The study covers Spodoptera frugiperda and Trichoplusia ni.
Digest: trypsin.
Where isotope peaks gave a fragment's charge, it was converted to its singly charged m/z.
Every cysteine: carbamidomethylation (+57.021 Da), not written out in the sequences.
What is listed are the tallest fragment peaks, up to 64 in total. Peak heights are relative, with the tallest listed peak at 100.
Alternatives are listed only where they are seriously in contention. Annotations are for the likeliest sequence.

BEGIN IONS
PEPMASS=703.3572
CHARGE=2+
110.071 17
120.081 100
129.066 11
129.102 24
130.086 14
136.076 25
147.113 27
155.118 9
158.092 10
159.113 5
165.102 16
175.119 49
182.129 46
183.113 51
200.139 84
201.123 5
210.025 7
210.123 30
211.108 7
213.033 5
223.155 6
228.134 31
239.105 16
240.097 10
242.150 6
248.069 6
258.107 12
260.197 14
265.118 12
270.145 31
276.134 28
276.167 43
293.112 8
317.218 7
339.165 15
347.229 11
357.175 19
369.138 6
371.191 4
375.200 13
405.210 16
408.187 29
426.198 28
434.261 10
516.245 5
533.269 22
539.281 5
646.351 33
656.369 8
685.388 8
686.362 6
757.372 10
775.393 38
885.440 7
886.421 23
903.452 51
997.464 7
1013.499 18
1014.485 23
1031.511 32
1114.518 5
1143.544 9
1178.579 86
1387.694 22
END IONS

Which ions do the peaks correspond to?
mz,ion
175.119,y1 +R
276.167,y2 +T
405.210,y3 +E
533.269,y4 +Q
646.351,y5 +L
775.393,y6 +E
903.452,y7 +Q
1031.511,y8 +Q
1178.579,y9 +F
228.134,b2 +QV
375.200,b3 +F
158.092,y1-NH3
516.245,y4-NH3
885.440,y7-H2O
886.421,y7-NH3
1013.499,y8-H2O
1014.485,y8-NH3
210.123,b2-H2O
211.108,b2-NH3
200.139,a2
240.097,int(QE-H2O)
242.150,int(LQ)
258.107,int(QE)
276.134,int(FQ)
371.191,int(QEL)
120.081,imm. F

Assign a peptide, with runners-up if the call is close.
QVFQQELQETR
Chance of being right: 99%
Lower-ranked matches: none close

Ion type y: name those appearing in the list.
y1, y2, y3, y4, y5, y6, y7, y8 and y9.